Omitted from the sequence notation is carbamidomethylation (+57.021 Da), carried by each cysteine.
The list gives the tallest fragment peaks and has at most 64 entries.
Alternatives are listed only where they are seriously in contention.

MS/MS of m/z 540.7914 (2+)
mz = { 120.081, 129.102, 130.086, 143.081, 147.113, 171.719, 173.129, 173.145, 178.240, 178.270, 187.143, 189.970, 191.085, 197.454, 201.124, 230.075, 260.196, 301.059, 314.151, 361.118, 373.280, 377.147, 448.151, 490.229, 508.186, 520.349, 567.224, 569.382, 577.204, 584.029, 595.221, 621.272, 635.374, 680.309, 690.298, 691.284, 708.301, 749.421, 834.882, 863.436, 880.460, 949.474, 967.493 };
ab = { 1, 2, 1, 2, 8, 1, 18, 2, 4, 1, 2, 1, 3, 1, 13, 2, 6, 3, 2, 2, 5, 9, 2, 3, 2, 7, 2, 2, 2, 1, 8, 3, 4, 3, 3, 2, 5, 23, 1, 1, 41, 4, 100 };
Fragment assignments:
147.11: y1
260.20: y2
373.28: y3
520.35: y4
635.37: y5
749.42: y6
880.46: y7
967.49: y8
201.12: b2
708.30: b6
129.10: y1-H2O
130.09: y1-NH3
863.44: y7-NH3
949.47: y8-H2O
314.15: b3-H2O
690.30: b6-H2O
173.13: a2
680.31: a6
230.08: internal-ND
361.12: internal-MND
377.15: internal-NDF
448.15: internal-SMND
490.23: internal-NDFI
508.19: internal-MNDF
120.08: F immonium
Putative peptide: ISMNDFIIK (high, 99%)
Theoretical neutral mass: 1079.5685 Da; Precursor error: -0.2 ppm; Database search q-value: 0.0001; From protein: dihydrolipoyllysine-residue acetyltransferase (LOC113507738, A0A7E5X265); Residues: 342-350; Precursor neutral mass: 1079.568 Da; Residues the ladder does not order: none

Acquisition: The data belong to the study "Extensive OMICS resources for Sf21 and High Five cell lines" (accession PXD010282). The study's record names Spodoptera frugiperda and Trichoplusia ni. Enzyme used for proteolysis: trypsin. Note that fragments of known charge are reported as if singly charged.